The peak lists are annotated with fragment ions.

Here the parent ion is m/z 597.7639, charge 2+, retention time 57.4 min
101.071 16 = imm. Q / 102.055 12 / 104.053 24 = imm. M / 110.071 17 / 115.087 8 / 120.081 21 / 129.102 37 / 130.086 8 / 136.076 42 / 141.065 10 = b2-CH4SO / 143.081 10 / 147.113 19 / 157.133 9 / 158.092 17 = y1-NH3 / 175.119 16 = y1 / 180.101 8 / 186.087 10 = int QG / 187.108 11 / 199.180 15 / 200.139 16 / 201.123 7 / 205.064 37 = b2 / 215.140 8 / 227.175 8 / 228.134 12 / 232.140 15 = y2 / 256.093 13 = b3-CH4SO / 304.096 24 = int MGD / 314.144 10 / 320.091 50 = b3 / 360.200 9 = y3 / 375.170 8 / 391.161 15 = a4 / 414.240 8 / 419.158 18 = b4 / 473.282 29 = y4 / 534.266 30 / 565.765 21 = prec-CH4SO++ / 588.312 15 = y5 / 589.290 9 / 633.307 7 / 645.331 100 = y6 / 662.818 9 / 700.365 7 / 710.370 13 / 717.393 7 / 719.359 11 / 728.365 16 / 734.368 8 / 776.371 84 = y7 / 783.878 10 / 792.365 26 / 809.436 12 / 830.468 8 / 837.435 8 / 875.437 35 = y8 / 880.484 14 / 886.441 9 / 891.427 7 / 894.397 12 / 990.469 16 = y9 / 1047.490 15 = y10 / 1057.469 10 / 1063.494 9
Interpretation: M[+15.9949]GDVMGDLQGR
Probability: 99%
Elemental formula: C46H79N15O18S2 | Calculated monoisotopic mass: 1193.5169 Da | Precursor mass error: -3.0 ppm | Stretches of unproven order: none

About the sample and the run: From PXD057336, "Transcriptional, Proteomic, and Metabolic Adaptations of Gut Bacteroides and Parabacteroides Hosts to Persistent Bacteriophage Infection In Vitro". Cleavage enzyme: trypsin. The instrument was Orbitrap Exploris 480, and the fragmentation method was HCD.